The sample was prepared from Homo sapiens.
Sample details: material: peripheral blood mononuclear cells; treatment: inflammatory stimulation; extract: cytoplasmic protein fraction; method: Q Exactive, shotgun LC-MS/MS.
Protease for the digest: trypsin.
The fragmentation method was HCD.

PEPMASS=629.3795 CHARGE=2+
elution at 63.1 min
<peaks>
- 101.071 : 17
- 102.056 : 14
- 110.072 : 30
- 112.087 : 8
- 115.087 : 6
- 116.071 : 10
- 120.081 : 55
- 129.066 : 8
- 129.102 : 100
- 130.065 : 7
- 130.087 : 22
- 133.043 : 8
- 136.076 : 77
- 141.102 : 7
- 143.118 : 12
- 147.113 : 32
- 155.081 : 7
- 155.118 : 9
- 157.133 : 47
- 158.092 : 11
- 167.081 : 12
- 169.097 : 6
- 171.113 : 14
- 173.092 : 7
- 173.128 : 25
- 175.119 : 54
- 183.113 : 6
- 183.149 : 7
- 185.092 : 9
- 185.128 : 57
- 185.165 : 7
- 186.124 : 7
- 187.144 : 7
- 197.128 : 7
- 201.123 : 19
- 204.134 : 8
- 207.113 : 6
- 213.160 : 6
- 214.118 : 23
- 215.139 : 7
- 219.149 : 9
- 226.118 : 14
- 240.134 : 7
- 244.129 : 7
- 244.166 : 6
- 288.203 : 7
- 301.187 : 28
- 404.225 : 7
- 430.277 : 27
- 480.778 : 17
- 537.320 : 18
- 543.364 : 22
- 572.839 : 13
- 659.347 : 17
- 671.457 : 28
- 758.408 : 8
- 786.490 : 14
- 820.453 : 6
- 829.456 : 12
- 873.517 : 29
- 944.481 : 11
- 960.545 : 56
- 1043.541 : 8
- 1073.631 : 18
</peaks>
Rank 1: LALSSDKIAALR (very high)
Modifications: none | Formula: C55H100N16O17 | Calculated monoisotopic mass: 1256.7452 Da | Protein match: COMM domain-containing protein 8 (COMMD8, Q9NX08)
Fragment annotation: 175.12: y1, 288.20: y2, 430.28: y4, 543.36: y5, 671.46: y6, 786.49: y7, 873.52: y8, 960.55: y9, 480.78: y9^2, 1073.63: y10, 537.32: y10^2, 572.84: y11^2, 185.13: b2, 158.09: y1-NH3, 157.13: a2, 112.09: Imm-R-NH3